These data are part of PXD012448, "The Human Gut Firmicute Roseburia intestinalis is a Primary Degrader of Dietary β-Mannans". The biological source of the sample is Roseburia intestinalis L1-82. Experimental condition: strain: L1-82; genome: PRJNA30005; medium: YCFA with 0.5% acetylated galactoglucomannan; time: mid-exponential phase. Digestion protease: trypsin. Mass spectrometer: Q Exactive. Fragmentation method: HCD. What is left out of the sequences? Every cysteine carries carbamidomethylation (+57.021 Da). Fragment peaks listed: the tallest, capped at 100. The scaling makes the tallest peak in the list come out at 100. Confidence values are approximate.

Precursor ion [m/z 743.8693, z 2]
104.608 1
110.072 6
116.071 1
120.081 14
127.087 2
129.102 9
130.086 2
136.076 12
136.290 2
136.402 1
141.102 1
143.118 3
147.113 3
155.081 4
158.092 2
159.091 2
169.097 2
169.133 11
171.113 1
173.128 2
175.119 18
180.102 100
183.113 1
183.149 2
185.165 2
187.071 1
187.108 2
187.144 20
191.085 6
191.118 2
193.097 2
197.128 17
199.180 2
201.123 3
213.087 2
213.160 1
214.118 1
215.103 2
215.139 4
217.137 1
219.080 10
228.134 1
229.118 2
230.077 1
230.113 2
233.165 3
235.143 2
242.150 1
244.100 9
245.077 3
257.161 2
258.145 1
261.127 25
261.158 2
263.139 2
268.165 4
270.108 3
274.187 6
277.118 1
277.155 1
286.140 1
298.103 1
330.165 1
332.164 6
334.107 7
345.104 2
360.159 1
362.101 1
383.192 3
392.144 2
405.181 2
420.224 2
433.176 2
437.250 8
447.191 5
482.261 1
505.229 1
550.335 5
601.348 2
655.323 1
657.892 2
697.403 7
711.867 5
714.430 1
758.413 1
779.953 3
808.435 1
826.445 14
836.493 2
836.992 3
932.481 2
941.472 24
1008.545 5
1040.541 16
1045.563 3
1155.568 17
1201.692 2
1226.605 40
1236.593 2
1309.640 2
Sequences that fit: {"LM(ox)ADVDEFLYVR": "99%"}
Modified residues: oxidation on M2
Formula: C67H103N15O21S
Error: +4.5 ppm
Explained intensity: 54%
Bonds covered: 10 of 11
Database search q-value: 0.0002
Protein match: SH3 domain protein (sleB_3, C7G5R8)
Residues: 181-192
Taxon: Roseburia intestinalis
Precursor neutral mass: 1485.724 Da
Residues the ladder does not order: L1-M2
What each peak is: immonium F (120.08) | immonium Y (136.08) | y1-NH3 (158.09) | y1 (175.12) | int(AD) (187.07) | int(DV-CO) (187.11) | int(M(ox)A-CO) (191.09) | b2-CH4SO (197.13) | int(DV) (215.10) | int(M(ox)A) (219.08) | int(FL-CO) (233.17) | int(YV-CO) (235.14) | int(DE) (245.08) | y2-NH3 (257.16) | b2 (261.13) | int(FL) (261.16) | int(YV) (263.14) | b3-CH4SO (268.17) | y2 (274.19) | int(EF) (277.12) | int(LY) (277.16) | int(ADV) (286.14) | b3 (332.16) | int(M(ox)AD) (334.11) | b4-CH4SO (383.19) | int(DEF) (392.14) | y3-NH3 (420.22) | int(M(ox)ADV) (433.18) | y3 (437.25) | b4 (447.19) | b5-CH4SO (482.26) | int(DEFL) (505.23) | y4 (550.34) | y5 (697.40) | prec-CH4SO++ (711.87) | y6-H2O (808.44) | y6 (826.45) | y7 (941.47) | y8 (1040.54) | y9 (1155.57) | y10 (1226.61) | y11-CH4SO (1309.64)